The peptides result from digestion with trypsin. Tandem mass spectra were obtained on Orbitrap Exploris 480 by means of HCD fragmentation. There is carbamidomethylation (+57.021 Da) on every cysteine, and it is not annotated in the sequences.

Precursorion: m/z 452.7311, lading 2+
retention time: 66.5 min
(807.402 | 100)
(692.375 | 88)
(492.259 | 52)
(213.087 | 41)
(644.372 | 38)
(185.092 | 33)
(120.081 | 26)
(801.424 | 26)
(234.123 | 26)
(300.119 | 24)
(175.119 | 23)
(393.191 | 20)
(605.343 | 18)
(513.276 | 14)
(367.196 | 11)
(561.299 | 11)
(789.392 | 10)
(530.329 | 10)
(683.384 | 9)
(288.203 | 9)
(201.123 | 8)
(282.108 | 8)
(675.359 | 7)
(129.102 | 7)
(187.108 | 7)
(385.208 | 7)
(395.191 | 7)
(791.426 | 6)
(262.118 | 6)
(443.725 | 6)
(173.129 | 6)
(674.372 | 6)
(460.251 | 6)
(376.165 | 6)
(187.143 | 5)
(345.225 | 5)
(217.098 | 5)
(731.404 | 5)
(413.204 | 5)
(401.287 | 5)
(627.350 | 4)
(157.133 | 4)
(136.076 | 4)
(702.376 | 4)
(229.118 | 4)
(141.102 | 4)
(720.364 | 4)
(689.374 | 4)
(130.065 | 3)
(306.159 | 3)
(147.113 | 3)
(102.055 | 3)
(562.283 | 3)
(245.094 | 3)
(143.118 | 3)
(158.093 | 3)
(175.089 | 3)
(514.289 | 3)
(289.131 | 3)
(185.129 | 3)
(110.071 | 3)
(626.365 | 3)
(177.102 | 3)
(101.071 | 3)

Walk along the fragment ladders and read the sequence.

Precursor m/z = 452.7311, charge = 2+, neutral mass = 903.448 Da.

y ions in order from the C-terminus, measured from water plus a proton (19.018):
y1 175.119: +156.101 = R
y2 306.159: +131.040 = M
y3 393.191: +87.032 = S
y4 492.259: +99.068 = V
y5 605.343: +113.084 = L/I
y6 692.375: +87.032 = S
y7 807.402: +115.027 = D
Subtracting the last y ion from MH+: 97.05 = P

Start at 1.007 (a proton) and follow the b series from the N-terminus:
b2 213.087: +212.080 = a gap that may be D + P (this step gives no order)
b3 300.119: +87.032 = S
b4 413.204: +113.085 = L/I

The peptide matched here is PDSIVSMR; its mass is calculated as 903.448 Da. The mass differences alone cannot distinguish L from I.

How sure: confident, 99%
Peak annotations: 158.093: y1-NH3; 173.129: internal-SI-CO; 175.119: y1; 185.092: a2; 187.108: internal-VS; 201.123: internal-SI; 213.087: b2; 282.108: b3-H2O; 289.131: y2-NH3; 300.119: b3; 306.159: y2; 376.165: y3-NH3; 385.208: a4; 393.191: y3; 395.191: b4-H2O; 413.204: b4; 443.725: prec-H2O 2+; 492.259: y4; 605.343: y5; 692.375: y6; 789.392: y7-H2O; 807.402: y7